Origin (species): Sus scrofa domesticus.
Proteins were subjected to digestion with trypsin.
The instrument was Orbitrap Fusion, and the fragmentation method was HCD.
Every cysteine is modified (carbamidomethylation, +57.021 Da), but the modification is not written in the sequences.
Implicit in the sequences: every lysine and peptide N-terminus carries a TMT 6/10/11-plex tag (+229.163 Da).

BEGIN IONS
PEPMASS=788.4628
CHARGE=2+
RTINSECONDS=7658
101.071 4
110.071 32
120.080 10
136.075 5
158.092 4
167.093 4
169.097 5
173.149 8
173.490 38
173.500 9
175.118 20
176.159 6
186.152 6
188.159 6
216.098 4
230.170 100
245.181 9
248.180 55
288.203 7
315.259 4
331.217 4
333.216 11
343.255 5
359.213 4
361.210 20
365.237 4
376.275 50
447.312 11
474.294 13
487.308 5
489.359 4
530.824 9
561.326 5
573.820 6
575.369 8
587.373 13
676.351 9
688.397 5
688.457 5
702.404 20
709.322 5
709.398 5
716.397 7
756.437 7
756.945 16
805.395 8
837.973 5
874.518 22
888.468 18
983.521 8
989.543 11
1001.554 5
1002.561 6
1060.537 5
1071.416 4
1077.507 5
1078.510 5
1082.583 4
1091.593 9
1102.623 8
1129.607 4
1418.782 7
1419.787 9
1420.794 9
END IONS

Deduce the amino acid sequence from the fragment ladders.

The precursor ion (m/z 788.4628, charge 2+) has a neutral mass of 1574.911 Da.

The y ladder begins at 19.018 (water plus a proton) and is read from the C-terminus:
y1 376.275: +357.257 = K(+229.16)
y2 447.312: +71.037 = A
y3 575.369: +128.057 = Q
y4 688.457: +113.088 = L/I
y ion 874.518: +186.061 = a gap that could be W, or A + D, or E + G
y ion 989.543: +115.025 = D
y ion 1102.623: +113.080 = L/I
Difference between MH+ and the last y ion: 473.30 = a gap that could be F + P, or L/I + M, after taking off the terminal +229.16

b series, read from the N-terminus, beginning at a proton (1.007):
b1 361.210: +360.203 = M with the terminal +229.16
b2 474.294: +113.084 = L/I
b3 587.373: +113.079 = L/I
b4 702.404: +115.031 = D
b ion 888.468: +186.064 = a gap that could be W, or A + D, or E + G
b ion 1001.554: +113.086 = L/I
b ion 1129.607: +128.053 = Q
Delta (MH+ - H2O - last b): 428.30 = a gap that could be A + K(+229.16)

The steps fix MLLD(186.064 Da)LQAK, where a mass stands for residues that they leave open. L = Leu or Ile.

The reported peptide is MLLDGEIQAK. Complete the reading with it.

GE accounts for the 186.064 gap (calc. 186.064).
Its calculated mass is 1574.911 Da, and the precursor gives 1574.911.

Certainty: very strong, 99%
Labelled peaks:
m/z 376.275: y1+
m/z 447.312: y2+
m/z 575.369: y3+
m/z 688.457: y4+
m/z 874.518: y6+
m/z 989.543: y7+
m/z 1102.623: y8+
m/z 361.210: b1+
m/z 474.294: b2+
m/z 587.373: b3+
m/z 702.404: b4+
m/z 888.468: b6+
m/z 1001.554: b7+
m/z 1129.607: b8+
m/z 333.216: a1+
m/z 101.071: imm(Q)
m/z 230.170: whole tag
m/z 1002.561: b7+ iso1